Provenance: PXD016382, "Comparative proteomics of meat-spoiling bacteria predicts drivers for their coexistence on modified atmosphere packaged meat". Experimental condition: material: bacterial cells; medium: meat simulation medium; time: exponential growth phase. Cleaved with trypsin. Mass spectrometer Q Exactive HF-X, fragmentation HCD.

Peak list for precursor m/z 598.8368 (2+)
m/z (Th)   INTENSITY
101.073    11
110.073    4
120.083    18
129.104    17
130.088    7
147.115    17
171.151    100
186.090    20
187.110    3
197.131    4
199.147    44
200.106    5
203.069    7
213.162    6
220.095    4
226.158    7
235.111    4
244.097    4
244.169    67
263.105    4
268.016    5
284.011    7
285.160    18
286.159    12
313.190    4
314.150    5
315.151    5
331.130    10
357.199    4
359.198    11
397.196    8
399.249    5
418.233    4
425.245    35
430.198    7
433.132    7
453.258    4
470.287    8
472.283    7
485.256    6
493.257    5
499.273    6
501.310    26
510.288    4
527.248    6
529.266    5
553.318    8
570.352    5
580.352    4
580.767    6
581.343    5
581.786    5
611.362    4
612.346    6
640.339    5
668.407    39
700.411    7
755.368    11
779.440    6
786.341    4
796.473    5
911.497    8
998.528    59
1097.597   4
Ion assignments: 147.115 -> y1 +K; 244.169 -> y2 +P; 359.198 -> y3 +D; 472.283 -> y4 +I; 668.407 -> y6 +PV; 796.473 -> y7 +Q; 911.497 -> y8 +D; 998.528 -> y9 +S; 1097.597 -> y10 +V; 199.147 -> b2 +VV; 529.266 -> b5 +SDQ; 129.104 -> y1-H2O; 130.088 -> y1-NH3; 226.158 -> y2-H2O; 779.440 -> y7-NH3; 171.151 -> a2; 187.110 -> int(VS); 197.131 -> int(PV); 203.069 -> int(SD); 213.162 -> int(VI); 244.097 -> int(DQ); 331.130 -> int(SDQ); 425.245 -> int(PVID); 430.198 -> int(VSDQ); 101.073 -> imm Q
Peptide candidates: {"VVSDQPVIDPK": "99%"}
PTMs: none; Molecular formula: C53H89N13O18; Calculated mass: 1195.6449 Da; Precursor mass error: +11.9 ppm; Intensity explained: 64%; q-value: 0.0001; Precursor neutral mass: 1195.659 Da; Stretches of unproven order: P6-V7